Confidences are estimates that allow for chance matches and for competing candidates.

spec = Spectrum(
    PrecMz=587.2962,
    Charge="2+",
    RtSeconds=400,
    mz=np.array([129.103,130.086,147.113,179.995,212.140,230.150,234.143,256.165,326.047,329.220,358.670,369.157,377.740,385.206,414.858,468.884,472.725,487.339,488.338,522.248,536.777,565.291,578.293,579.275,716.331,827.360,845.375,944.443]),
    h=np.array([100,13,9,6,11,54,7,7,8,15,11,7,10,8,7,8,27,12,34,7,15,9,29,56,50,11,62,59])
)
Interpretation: TKVEHGGSSGSK
Match confidence: very high, 99%
Mods: none; Molecular formula: C47H80N16O19; Calculated monoisotopic mass: 1172.5786 Da; Mass error: -0.6 ppm; Matched intensity: 82%; Backbone bonds with an ion: 8 of 11; Protein match: Transcription initiation factor IIE subunit beta (GTF2E2, P29084); Observed mass: 1172.578 Da; Residues the ladder does not order: G7-G10
Ion assignments: 129.103 y1-H2O, 130.086 y1-NH3, 147.113 y1, 212.140 b2-H2O, 230.150 b2, 234.143 y2, 329.220 b3, 358.670 y8++, 472.725 y10++, 522.248 y6, 536.777 y11++, 578.293 parent-H2O++, 579.275 y7, 716.331 y8, 827.360 y9-H2O, 845.375 y9, 944.443 y10

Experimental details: This one is from Homo sapiens. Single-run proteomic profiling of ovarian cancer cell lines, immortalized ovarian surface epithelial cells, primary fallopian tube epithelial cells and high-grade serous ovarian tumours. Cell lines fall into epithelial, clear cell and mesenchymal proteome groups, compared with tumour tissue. The digesting enzyme was trypsin. The method of fragmentation was HCD.